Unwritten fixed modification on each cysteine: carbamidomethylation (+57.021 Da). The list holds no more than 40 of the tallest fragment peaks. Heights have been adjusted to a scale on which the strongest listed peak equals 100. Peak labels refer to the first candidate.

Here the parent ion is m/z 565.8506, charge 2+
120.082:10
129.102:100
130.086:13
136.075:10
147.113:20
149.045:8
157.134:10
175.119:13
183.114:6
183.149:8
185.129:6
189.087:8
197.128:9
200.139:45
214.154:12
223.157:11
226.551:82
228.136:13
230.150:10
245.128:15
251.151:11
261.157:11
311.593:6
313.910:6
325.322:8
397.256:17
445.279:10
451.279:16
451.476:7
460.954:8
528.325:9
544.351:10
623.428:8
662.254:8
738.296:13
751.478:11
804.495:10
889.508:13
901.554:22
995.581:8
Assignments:
mz,ion
129.102,y1-H2O
901.554,y8
147.113,y1
451.279,y8++
130.086,y1-NH3
261.157,y2
544.351,y5
804.495,y7
120.082,immonium F
230.150,b2
445.279,y4
Proposed peptides:
1. KTPFIVALNK, 0.99
Modifications: none
Monoisotopic mass: 1129.6859 Da
Mass error: +0.6 ppm
Intensity explained: 38%
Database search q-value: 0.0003
Stretches of unproven order: K1-T2, F4-I5, A7-L8

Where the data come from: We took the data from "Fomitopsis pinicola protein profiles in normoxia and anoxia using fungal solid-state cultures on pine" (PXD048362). In terms of species, the sample is from Fomitopsis pinicola. The peptides result from digestion with trypsin. Analysis was carried out on Orbitrap Exploris 480.